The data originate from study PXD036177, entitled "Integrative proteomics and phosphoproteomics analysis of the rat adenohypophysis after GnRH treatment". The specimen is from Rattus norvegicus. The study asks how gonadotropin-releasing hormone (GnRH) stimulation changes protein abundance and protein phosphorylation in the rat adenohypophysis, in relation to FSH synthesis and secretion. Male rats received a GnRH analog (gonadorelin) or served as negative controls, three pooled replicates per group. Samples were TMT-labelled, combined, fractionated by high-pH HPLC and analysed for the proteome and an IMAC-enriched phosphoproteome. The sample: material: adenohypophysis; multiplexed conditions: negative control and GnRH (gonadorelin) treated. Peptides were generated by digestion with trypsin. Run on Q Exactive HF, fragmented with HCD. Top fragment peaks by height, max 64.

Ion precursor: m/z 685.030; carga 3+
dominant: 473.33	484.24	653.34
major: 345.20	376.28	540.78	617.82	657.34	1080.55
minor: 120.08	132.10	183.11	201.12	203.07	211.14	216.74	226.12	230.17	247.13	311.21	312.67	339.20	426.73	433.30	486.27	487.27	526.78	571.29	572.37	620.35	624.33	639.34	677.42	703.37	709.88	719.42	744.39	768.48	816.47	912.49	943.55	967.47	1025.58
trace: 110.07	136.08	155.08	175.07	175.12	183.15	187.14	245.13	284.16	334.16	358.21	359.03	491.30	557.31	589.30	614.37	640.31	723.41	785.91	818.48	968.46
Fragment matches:
132.10,y1
247.13,y2
334.16,y3
487.27,b3
624.33,b4
312.67,b4 2+
723.41,b5
426.73,b6 2+
967.47,b7
484.24,b7 2+
1080.55,b8
540.78,b8 2+
617.82,b10 2+
653.34,b11 2+
709.88,b12 2+
744.39,b13-H2O 2+
155.08,int PG
175.07,int SD-CO
183.11,int LS-H2O
183.15,int LP-CO
201.12,int LS
203.07,int SD
211.14,int LP
226.12,int PGA
339.20,int LPGA
110.07,H immonium
230.17,tag ion
Top candidate: (tmt)-AADHVEDLPGALSTLSDL
Estimated probability: 99%
Mods: a TMT 6/10/11-plex tag on the N-terminus; Backbone bonds with an ion: 12 of 17; Neutral mass: 2052.068 Da; Peptide ends: one end was not made by the enzyme; Order taken from the database: A1-D3, P9-G10, S13-L15